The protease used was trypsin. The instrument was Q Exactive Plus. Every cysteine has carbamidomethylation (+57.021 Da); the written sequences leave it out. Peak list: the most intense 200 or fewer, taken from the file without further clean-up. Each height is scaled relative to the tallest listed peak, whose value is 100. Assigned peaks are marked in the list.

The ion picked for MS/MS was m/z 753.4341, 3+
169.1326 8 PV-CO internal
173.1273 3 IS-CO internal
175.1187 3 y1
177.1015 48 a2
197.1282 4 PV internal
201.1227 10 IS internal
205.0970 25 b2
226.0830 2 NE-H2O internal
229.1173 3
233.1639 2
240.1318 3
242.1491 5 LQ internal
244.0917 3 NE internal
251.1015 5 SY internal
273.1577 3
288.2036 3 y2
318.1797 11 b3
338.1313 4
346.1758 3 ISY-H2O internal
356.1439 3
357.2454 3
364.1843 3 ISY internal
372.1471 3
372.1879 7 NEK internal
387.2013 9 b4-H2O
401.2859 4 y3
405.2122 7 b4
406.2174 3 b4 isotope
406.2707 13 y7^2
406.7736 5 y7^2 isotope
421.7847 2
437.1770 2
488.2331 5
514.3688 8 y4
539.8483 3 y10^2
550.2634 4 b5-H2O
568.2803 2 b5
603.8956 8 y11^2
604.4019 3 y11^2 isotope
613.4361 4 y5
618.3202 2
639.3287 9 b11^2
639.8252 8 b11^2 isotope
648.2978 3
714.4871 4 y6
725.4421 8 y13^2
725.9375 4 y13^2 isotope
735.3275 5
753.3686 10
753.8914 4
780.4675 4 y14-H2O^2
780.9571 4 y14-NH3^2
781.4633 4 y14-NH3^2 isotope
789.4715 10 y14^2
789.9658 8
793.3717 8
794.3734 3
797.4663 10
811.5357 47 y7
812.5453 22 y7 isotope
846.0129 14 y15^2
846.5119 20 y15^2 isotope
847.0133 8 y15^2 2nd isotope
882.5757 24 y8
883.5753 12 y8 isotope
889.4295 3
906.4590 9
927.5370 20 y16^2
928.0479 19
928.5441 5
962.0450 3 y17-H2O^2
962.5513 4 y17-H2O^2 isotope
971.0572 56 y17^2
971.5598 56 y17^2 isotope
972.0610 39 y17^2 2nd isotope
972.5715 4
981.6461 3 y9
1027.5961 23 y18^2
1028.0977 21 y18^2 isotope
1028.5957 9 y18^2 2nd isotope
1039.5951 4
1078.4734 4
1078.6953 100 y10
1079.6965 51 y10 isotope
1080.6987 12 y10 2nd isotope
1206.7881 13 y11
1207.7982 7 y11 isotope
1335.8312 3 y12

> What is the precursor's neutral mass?
That works out to 2257.280 Da: (m/z − 1.00728) × 3.

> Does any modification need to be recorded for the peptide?
Modifications to report: none.

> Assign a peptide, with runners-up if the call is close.
GFISYLQNEKPVAPTVLIIR
Certainty: 0.99

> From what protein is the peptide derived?
Uncharacterized protein (NEZAVI_LOCUS3229, A0A9P0GYF8), residues 1115 to 1134.